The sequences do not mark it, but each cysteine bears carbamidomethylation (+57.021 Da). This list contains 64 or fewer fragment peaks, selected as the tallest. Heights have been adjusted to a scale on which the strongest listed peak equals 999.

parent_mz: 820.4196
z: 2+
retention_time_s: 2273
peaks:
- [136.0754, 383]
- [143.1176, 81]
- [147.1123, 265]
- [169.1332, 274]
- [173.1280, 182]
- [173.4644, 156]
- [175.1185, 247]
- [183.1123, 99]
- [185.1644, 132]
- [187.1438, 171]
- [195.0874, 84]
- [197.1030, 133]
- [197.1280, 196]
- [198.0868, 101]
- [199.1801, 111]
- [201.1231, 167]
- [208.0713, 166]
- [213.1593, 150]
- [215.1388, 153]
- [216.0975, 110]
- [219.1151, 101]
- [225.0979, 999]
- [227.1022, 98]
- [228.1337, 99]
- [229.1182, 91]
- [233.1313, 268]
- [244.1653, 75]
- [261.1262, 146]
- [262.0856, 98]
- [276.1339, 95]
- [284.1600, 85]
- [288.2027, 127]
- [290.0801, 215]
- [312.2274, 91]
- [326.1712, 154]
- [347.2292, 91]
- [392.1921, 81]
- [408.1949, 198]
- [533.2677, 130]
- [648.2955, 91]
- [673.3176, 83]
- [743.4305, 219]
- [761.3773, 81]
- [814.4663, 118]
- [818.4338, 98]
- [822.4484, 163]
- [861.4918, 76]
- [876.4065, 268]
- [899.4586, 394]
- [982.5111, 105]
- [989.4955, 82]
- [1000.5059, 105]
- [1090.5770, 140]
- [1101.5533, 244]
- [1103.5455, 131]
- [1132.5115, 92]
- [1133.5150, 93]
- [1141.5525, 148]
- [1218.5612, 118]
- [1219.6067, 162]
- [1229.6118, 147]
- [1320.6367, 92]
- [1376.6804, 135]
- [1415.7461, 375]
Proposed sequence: SHPVEFEAPEGITVK
Match confidence: 0.99
PTMs: none | Chemical formula: C74H114N18O24 | Calculated mass: 1638.8253 Da | Bonds covered: 7 of 14 | Cleavage: one end was not made by the enzyme | Order not fixed by the main ion series: S1-H2, P3-V4, F6-E7, P9-I12, T13-V14
Assignments: 147.1123 -> y1 +K; 347.2292 -> y3 +TV; 743.4305 -> y7; 814.4663 -> y8 +A; 1090.5770 -> y10 +FE; 1219.6067 -> y11 +E; 1415.7461 -> y13 +PV; 225.0979 -> b2 +SH; 197.1030 -> a2; 326.1712 -> int. PVE; 673.3176 -> int. PVEFEA

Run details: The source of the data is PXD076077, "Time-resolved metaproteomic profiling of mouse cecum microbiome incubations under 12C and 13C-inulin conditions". Digestion was done with trypsin. The mass spectrometer used was Orbitrap Fusion, with HCD as the fragmentation method.